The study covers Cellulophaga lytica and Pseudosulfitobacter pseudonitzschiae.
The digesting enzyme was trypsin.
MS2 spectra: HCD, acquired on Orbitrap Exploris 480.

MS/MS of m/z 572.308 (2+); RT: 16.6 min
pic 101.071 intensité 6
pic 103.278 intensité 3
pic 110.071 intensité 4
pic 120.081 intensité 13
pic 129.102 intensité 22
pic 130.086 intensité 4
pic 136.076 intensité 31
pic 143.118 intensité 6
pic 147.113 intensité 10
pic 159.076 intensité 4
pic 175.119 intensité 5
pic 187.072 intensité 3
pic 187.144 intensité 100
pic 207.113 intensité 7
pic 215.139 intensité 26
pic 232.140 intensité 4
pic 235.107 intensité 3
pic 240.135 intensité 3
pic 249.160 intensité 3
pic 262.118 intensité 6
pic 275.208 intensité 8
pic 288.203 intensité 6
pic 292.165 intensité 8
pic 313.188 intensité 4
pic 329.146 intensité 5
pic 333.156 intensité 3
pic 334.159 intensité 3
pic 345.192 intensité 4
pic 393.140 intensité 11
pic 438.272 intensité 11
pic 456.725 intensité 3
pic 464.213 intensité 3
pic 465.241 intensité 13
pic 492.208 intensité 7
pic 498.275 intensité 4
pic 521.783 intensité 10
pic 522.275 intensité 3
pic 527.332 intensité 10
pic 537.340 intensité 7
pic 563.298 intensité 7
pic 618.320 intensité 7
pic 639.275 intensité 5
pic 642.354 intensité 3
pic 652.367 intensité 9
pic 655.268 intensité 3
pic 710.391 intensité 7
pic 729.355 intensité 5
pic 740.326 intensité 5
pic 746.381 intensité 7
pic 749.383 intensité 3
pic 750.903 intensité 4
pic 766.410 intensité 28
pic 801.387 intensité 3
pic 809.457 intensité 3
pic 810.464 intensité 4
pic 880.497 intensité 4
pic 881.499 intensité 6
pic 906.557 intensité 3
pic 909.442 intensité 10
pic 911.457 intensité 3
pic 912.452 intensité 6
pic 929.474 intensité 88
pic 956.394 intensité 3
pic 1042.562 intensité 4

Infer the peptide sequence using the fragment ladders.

Given a precursor m/z of 572.308 and a charge of 2+, the neutral mass equals 1142.601 Da.

The y series goes from the C-terminus, and its starting value is water plus a proton (19.018):
y1 147.113: +128.095 = K
y2 275.208: +128.095 = K
y3 438.272: +163.064 = Y
y4 537.340: +99.068 = V
y5 652.367: +115.027 = D
y6 766.410: +114.043 = N
y7 929.474: +163.064 = Y
y8 1042.562: +113.088 = L/I
The gap from the last y ion to the whole peptide (MH+) is 101.05, which corresponds to T

Assigned peptide TLYNDVYKK, theoretical mass 1142.597 Da. Note that the steps do not separate L from I.

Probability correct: 0.99
Identified fragments: a(2) 187.144, y(7) 929.474, imm Y 136.076, y(6) 766.410, b(2) 215.139, y(1)-H2O 129.102, y(7)++ 465.241, y(3) 438.272, internal YND 393.140, y(8)++ 521.783, y(1) 147.113, y(5) 652.367, internal YK 292.165, y(2) 275.208, internal YNDV 492.208, y(4) 537.340, p-H2O++ 563.298, y(7)-NH3 912.452, internal NDV 329.146, y(1)-NH3 130.086, y(8) 1042.562, y(6)-NH3 749.383, y(7)-H2O 911.457, y(7)-NH3++ 456.725